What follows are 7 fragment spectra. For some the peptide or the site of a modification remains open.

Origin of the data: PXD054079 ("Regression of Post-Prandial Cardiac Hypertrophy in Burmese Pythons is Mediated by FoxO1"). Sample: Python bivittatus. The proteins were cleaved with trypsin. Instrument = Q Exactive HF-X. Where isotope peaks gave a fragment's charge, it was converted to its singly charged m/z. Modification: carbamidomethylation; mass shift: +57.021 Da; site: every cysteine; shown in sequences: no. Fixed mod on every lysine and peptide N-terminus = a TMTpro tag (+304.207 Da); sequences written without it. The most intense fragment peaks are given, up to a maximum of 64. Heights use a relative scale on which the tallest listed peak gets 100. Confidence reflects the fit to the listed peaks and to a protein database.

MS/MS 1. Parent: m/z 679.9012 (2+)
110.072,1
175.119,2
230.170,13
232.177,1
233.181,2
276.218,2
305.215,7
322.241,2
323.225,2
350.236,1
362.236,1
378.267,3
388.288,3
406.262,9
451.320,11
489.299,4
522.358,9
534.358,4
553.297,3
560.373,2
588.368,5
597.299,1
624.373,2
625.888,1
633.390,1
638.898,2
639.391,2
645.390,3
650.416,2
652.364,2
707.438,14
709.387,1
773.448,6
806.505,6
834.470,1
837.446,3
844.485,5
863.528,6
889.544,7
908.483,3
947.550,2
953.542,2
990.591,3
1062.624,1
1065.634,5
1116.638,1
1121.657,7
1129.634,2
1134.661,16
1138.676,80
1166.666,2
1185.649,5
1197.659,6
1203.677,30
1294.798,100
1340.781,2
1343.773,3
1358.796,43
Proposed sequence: TM[Oxidation]VGQAK
Confidence: 0.95
Observed mass: 1357.788 Da
Residues the ladder does not order: none
Assigned peaks:
451.320  y1 +K
522.358  y2 +A
650.416  y3 +Q
707.438  y4 +G
806.505  y5 +V
953.542  y6 +M[Oxidation]
406.262  b1 +T
553.297  b2 +M[Oxidation]
652.364  b3 +V
709.387  b4 +G
837.446  b5 +Q
908.483  b6 +A
633.390  y3-17
889.544  y6-64
489.299  b2-64
588.368  b3-64
645.390  b4-64
773.448  b5-64
844.485  b6-64
378.267  a1
624.373  a3
1358.796  precursor
305.215  intact tag

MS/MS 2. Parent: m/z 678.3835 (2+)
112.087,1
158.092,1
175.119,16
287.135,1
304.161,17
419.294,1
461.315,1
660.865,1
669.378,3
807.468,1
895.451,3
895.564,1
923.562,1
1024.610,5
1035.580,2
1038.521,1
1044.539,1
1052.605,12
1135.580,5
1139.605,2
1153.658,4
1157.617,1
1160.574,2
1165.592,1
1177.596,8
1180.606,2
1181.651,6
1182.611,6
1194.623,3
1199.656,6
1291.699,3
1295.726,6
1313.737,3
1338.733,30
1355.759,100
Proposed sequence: RYISVEER
Confidence: 0.90
Observed mass: 1354.752 Da
Residues the ladder does not order: Y2-V5
Assigned peaks:
175.119  y1 +R
304.161  y2 +E
895.451  y7
461.315  b1 +R
923.562  b5
1052.605  b6 +E
1181.651  b7 +E
158.092  y1-17
287.135  y2-17
807.468  b4-17
1035.580  b6-17
895.564  a5
1024.610  a6
1153.658  a7
669.378  precursor-18^2+
1355.759  precursor
112.087  imm. R-17

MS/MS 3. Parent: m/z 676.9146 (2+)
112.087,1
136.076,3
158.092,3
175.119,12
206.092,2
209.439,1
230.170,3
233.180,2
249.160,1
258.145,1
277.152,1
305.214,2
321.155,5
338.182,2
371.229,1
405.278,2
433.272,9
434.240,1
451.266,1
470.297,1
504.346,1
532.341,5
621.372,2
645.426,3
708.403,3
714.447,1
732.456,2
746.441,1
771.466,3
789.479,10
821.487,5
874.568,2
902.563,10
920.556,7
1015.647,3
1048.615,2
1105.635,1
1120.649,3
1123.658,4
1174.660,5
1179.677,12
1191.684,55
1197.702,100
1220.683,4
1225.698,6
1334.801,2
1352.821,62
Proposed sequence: QVLSGIIYR
Confidence: 0.99
Observed mass: 1351.815 Da
Residues the ladder does not order: none
Assigned peaks:
175.119  y1 +R
338.182  y2 +Y
451.266  y3 +I
621.372  y5 +GI
708.403  y6 +S
821.487  y7 +L
920.556  y8 +V
433.272  b1 +Q
532.341  b2 +V
645.426  b3 +L
732.456  b4 +S
789.479  b5 +G
902.563  b6 +I
1015.647  b7 +I
158.092  y1-17
321.155  y2-17
434.240  y3-17
714.447  b4-18
771.466  b5-18
405.278  a1
504.346  a2
874.568  a6
1352.821  precursor
258.145  internal LSG
371.229  internal LSGI
112.087  imm. R-17
136.076  imm. Y
305.214  intact tag

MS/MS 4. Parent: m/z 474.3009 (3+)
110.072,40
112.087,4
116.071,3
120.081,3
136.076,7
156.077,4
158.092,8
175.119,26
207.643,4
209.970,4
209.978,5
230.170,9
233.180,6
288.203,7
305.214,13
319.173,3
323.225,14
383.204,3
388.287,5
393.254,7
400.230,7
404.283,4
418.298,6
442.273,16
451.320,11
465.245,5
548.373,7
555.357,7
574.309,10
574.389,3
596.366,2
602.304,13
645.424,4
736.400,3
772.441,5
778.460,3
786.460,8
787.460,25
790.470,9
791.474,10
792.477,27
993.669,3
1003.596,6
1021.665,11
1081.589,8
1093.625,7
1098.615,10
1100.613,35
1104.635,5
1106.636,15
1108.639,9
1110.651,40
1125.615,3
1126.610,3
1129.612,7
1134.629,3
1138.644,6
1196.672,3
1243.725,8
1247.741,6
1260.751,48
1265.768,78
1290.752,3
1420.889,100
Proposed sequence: IRAHTSK
Confidence: 0.75
Competing matches: IGNKPAGR (0.15); anything else (0.10)
Observed mass: 1419.881 Da
Assigned peaks, taking the likeliest candidate:
451.320  y1 +K
1003.596  y6
418.298  b1 +I
574.389  b2 +R
645.424  b3 +A
323.225  b3^2+
442.273  b5^2+ +HT
1420.889  precursor
110.072  imm. H
112.087  imm. R-17
305.214  intact tag

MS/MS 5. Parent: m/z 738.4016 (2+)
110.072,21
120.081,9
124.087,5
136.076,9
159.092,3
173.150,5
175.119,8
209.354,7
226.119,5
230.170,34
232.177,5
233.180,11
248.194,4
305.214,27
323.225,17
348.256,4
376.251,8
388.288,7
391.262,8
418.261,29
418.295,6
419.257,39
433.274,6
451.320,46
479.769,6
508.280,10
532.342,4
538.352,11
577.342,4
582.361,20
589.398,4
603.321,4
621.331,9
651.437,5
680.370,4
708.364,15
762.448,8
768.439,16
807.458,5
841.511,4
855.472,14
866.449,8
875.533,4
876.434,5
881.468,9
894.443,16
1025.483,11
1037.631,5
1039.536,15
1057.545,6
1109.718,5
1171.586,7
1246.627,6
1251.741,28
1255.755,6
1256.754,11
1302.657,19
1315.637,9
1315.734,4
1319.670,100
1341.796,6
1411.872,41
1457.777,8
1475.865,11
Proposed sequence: unassigned
Observed mass: 1474.789 Da

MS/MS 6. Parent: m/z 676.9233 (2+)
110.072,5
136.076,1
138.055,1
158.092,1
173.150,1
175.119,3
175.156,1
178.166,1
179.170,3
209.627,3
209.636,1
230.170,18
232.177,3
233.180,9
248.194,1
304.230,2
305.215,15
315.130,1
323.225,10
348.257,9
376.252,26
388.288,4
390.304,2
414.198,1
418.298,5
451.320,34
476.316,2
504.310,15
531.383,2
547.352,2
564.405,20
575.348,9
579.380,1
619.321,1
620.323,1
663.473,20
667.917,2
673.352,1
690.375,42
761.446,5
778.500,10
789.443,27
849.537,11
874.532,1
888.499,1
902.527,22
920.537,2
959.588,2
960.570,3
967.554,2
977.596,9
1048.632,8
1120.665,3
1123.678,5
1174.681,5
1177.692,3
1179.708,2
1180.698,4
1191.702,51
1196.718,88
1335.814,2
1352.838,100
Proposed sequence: AQADVLK
Confidence: 0.95
Observed mass: 1351.832 Da
Residues the ladder does not order: none
Assigned peaks:
451.320  y1 +K
564.405  y2 +L
663.473  y3 +V
778.500  y4 +D
849.537  y5 +A
977.596  y6 +Q
376.252  b1 +A
504.310  b2 +Q
575.348  b3 +A
690.375  b4 +D
789.443  b5 +V
902.527  b6 +L
959.588  y6-18
960.570  y6-17
673.352  b4-17
348.257  a1
476.316  a2
547.352  a3
761.446  a5
874.532  a6
667.917  precursor-18^2+
1352.838  precursor
315.130  internal QAD
414.198  internal QADV
305.215  intact tag

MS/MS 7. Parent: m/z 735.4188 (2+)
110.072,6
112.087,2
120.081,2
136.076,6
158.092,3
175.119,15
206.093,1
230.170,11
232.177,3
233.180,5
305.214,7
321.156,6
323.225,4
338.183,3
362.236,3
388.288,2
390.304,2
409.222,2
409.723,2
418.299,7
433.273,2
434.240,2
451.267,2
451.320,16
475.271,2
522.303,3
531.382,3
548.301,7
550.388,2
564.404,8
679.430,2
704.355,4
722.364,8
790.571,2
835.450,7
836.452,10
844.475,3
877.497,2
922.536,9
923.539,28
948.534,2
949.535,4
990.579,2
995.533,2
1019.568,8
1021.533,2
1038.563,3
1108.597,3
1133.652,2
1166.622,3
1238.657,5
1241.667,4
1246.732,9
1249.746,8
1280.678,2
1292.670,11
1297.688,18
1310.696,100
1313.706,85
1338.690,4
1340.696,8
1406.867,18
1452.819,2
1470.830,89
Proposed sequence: GADSSLIALYR
Confidence: 0.99
Observed mass: 1468.823 Da
Residues the ladder does not order: none
Assigned peaks:
175.119  y1 +R
338.183  y2 +Y
451.267  y3 +L
522.303  y4 +A
922.536  y8
1108.597  y10 +AD
362.236  b1 +G
433.273  b2 +A
548.301  b3 +D
722.364  b5 +SS
835.450  b6 +L
948.534  b7 +I
1019.568  b8 +A
158.092  y1-17
321.156  y2-17
434.240  y3-17
704.355  b5-18
112.087  imm. R-17
136.076  imm. Y
305.214  intact tag